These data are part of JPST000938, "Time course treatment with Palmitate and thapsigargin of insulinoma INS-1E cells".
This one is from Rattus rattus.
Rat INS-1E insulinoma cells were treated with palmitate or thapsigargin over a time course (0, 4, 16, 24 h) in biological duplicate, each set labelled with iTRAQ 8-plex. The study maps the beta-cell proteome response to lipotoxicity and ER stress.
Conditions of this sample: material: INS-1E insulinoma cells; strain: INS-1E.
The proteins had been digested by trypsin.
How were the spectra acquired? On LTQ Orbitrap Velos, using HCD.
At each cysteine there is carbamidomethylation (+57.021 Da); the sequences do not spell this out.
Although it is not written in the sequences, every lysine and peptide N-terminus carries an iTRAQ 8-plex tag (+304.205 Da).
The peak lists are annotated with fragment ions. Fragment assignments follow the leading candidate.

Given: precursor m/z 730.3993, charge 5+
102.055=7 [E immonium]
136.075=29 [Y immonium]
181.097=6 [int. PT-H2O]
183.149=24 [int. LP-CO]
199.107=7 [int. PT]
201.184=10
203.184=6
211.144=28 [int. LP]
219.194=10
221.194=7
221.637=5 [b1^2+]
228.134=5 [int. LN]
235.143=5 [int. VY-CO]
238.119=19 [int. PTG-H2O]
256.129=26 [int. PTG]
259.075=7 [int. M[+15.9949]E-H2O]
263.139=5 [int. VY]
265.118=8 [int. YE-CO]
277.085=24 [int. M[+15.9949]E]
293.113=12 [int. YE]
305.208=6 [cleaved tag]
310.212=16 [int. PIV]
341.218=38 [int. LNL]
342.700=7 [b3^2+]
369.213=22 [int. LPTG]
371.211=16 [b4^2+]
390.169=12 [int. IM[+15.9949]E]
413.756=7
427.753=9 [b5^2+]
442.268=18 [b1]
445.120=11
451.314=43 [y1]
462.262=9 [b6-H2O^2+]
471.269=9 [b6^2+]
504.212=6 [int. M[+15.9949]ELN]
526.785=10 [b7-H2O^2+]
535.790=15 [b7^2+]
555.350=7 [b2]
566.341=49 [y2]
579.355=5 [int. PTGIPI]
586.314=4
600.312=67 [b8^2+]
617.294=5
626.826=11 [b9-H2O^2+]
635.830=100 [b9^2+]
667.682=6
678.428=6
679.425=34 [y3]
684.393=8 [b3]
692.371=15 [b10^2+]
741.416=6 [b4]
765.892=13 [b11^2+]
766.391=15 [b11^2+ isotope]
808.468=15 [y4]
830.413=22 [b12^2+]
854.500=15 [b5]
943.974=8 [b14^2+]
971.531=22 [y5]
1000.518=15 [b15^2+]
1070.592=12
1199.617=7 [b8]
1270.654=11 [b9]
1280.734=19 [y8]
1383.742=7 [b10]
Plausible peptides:
1. HLEGLSEEAIM[+15.9949]ELNLPTGIPIVYELDK, very high
Monoisotopic mass: 3646.9629 Da
Error: -0.8 ppm
Bonds covered: 20 of 26
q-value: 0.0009
Precursor neutral mass: 3646.960 Da
Order not shown by the fragments: L13-N14, P16-I19, P20-V22